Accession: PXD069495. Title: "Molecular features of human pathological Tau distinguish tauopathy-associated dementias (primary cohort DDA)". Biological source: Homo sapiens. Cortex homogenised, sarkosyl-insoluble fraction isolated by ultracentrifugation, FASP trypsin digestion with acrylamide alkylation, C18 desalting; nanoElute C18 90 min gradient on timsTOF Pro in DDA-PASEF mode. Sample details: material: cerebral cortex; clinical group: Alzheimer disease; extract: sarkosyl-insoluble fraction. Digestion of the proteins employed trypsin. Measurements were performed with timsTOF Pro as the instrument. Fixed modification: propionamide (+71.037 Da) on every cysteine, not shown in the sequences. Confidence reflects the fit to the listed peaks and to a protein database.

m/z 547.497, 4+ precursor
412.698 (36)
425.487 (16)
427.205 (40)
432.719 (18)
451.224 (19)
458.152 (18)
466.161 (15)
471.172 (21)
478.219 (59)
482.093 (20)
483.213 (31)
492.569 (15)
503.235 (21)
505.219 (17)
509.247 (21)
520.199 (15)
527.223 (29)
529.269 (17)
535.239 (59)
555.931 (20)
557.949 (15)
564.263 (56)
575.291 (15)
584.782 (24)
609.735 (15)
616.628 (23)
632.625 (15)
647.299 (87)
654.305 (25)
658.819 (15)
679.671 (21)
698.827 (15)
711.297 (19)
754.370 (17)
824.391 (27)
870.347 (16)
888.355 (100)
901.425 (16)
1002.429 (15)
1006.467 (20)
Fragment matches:
427.205 → y3 +HDR
564.263 → y4 +H
711.297 → y5 +M[Oxidation]
824.391 → y6 +L
412.698 → y6^2
478.219 → y7^2 +M
535.239 → y8^2 +N
584.782 → y9^2 +V
698.827 → y11^2 +DI
557.949 → y13^3 +FK
654.305 → y15^3 +DC
754.370 → y12-NH3^2
888.355 → b7-H2O
1002.429 → b8-NH3
Peptide matches: {"EPDCFKDIVNMLM[Oxidation]HHDR": 0.99}
Mods: oxidation on M13
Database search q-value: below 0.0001
Protein match: Glycogen phosphorylase, brain form (PYGB, P11216)
Position in protein: 755-771
Taxon: Homo sapiens
Stretches of unproven order: E1-P2, D3-C4, F5-K6, D7-I8, H15-R17